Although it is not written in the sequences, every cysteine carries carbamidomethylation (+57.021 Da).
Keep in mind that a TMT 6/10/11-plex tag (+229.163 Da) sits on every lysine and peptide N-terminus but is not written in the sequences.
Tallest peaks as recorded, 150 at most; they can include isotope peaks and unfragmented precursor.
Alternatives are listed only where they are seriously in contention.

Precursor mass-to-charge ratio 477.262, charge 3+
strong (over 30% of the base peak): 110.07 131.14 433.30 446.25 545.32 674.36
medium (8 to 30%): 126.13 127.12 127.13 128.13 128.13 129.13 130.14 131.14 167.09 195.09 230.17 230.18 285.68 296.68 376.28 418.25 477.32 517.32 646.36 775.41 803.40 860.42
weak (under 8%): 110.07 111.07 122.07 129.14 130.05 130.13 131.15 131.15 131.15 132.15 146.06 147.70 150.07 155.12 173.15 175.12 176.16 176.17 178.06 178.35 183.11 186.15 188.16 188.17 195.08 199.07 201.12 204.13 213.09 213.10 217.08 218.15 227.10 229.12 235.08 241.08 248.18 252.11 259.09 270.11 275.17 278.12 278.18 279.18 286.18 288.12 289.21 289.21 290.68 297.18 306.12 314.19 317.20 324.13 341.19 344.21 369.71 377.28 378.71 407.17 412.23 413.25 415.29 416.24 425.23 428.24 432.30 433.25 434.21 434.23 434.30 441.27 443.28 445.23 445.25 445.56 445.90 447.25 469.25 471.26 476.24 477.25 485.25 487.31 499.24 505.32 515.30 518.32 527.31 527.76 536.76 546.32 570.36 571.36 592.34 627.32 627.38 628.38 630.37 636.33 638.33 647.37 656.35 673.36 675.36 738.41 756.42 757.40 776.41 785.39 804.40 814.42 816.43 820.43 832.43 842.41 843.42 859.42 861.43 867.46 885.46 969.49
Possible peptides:
#1 SEVEEGHGK [almost certain, 99%]
Modified residues: only the fixed ones
Share of listed intensity explained: 84%
Bond coverage: 8 of 8
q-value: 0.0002
Source protein: Protein ITPRID2 (ITPRID2, P28290)
Protein's organism: Homo sapiens
Precursor neutral mass: 1428.764 Da
Order taken from the database: none
Marked peaks: 376.28 y1; 433.30 y2; 570.36 y3; 285.68 y3++; 627.38 y4; 314.19 y4++; 756.42 y5; 378.71 y5++; 885.46 y6; 317.20 b1; 446.25 b2; 545.32 b3; 674.36 b4; 803.40 b5; 860.42 b6; 499.24 b7++; 527.76 b8++; 415.29 y2-H2O; 738.41 y5-H2O; 369.71 y5-H2O++; 867.46 y6-H2O; 434.23 y6-H2O++; 428.24 b2-H2O; 527.31 b3-H2O; 656.35 b4-H2O; 785.39 b5-H2O; 842.41 b6-H2O; 289.21 a1; 418.25 a2; 517.32 a3; 646.36 a4; 775.41 a5; 832.43 a6; 471.26 prec-H2O+++; 167.09 internal GH-CO; 195.09 internal GH; 201.12 internal EV-CO; 229.12 internal EV; 241.08 internal EE-H2O; 252.11 internal GHG; 259.09 internal EE; 306.12 internal EGH-H2O; 324.13 internal EGH; 110.07 H immonium; 230.17 tag ion; 126.13 reporter; 127.12 reporter; 127.13 reporter; 128.13 reporter; 128.13 reporter; 129.13 reporter; 129.14 reporter; 130.13 reporter; 130.14 reporter; 131.14 reporter; 131.14 reporter; 131.15 reporter; 131.15 reporter; 111.07 H immonium isotope; 286.18 y3++ isotope; 377.28 y1 isotope; 434.30 y2 isotope; 447.25 b2 isotope; 518.32 a3 isotope; 546.32 b3 isotope; 571.36 y3 isotope; 628.38 y4 isotope; 647.37 a4 isotope; 675.36 b4 isotope; 776.41 a5 isotope; 804.40 b5 isotope; 843.42 b6-H2O isotope; 861.43 b6 isotope

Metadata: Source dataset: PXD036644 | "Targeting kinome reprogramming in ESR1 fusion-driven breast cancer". Organisms in this study: Homo sapiens and Mus musculus. Conditions of this sample: material: patient-derived xenograft tumor; clinical group: ER-positive breast cancer; fraction: 05. The proteins underwent trypsin digestion. For these measurements the instrument was LTQ Orbitrap and fragmentation was done by HCD.